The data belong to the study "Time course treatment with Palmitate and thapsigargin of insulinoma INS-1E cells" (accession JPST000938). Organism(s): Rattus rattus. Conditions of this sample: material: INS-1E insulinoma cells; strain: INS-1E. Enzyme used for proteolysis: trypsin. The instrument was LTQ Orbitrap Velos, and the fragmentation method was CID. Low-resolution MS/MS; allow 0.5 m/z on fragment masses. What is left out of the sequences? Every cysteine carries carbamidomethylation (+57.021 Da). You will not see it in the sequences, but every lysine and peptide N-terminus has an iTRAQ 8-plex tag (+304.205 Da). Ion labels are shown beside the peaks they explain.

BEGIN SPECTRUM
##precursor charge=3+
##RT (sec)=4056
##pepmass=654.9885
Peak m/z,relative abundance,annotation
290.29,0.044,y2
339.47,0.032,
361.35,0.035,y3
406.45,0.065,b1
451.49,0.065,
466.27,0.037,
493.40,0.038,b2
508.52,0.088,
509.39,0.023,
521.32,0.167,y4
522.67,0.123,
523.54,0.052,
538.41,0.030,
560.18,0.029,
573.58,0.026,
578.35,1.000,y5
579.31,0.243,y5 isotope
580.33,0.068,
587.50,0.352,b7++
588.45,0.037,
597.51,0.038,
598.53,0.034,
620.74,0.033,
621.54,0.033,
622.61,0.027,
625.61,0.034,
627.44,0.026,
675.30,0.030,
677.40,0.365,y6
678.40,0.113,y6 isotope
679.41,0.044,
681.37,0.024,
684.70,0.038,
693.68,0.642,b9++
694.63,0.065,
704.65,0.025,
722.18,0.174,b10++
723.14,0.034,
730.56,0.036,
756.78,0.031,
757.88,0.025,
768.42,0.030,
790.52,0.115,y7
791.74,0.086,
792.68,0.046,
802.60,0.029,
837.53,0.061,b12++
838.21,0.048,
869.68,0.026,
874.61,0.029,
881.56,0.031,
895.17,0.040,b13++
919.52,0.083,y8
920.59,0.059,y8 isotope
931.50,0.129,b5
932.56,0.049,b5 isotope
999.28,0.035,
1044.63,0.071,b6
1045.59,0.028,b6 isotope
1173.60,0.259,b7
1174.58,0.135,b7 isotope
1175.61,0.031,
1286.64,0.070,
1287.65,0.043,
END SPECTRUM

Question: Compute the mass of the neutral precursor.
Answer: Computed: 1961.944 Da. Method: (m/z − 1.00728) × 3.

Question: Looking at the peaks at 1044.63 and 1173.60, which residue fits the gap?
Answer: Measured gap 128.97 versus residue mass 129.04: a match to glutamate (E).

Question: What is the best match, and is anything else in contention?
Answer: TSYGW(+31.99)IEIVGCADR - 85%